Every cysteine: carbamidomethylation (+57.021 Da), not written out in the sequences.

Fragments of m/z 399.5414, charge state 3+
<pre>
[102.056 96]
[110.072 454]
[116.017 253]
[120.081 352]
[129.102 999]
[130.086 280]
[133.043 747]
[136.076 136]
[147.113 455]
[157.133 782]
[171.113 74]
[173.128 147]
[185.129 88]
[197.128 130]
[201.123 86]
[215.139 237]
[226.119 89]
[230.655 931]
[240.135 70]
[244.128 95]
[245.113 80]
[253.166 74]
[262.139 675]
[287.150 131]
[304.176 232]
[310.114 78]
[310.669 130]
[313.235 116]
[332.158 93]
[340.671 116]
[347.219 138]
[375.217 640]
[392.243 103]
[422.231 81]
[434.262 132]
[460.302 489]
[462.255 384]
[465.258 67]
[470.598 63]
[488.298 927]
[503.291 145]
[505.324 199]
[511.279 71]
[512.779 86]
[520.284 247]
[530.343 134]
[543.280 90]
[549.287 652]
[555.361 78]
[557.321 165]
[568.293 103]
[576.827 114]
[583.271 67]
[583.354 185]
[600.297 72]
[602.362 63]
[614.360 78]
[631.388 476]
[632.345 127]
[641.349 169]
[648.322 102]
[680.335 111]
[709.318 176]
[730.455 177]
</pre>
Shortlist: {"FRAICSSIDK": 0.99}
Mods: only the fixed ones
Precursor error: +0.4 ppm
Bond coverage: 7 of 9
Species: Homo sapiens
Measured neutral mass: 1195.602 Da
Residues whose order the peaks leave open: F1-R2, S7-I8
Annotated peaks:
<pre>
[102.056 96] unknown
[110.072 454] unknown
[116.017 253] unknown
[120.081 352] immonium F
[129.102 999] y1-18
[130.086 280] y1-17
[133.043 747] immonium C(cam)
[136.076 136] unknown
[147.113 455] y1
[157.133 782] unknown
[171.113 74] unknown
[173.128 147] unknown
[185.129 88] unknown
[197.128 130] unknown
[201.123 86] unknown
[215.139 237] unknown
[226.119 89] unknown
[230.655 931] unknown
[240.135 70] unknown
[244.128 95] y2-18
[245.113 80] y2-17
[253.166 74] unknown
[262.139 675] y2
[287.150 131] b2-17
[304.176 232] b2
[310.114 78] unknown
[310.669 130] unknown
[313.235 116] unknown
[332.158 93] unknown
[340.671 116] unknown
[347.219 138] a3
[375.217 640] b3
[392.243 103] unknown
[422.231 81] unknown
[434.262 132] unknown
[460.302 489] a4
[462.255 384] y4
[465.258 67] unknown
[470.598 63] unknown
[488.298 927] b4
[503.291 145] unknown
[505.324 199] unknown
[511.279 71] unknown
[512.779 86] unknown
[520.284 247] unknown
[530.343 134] unknown
[543.280 90] unknown
[549.287 652] y5
[555.361 78] unknown
[557.321 165] unknown
[568.293 103] unknown
[576.827 114] unknown
[583.271 67] unknown
[583.354 185] unknown
[600.297 72] unknown
[602.362 63] unknown
[614.360 78] unknown
[631.388 476] unknown
[632.345 127] unknown
[641.349 169] unknown
[648.322 102] b5
[680.335 111] unknown
[709.318 176] y6
[730.455 177] unknown
</pre>

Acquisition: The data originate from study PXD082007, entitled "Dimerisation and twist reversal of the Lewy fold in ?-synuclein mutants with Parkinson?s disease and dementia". Sampled organism(s): Homo sapiens. The digesting enzyme was trypsin. Fragmentation: HCD.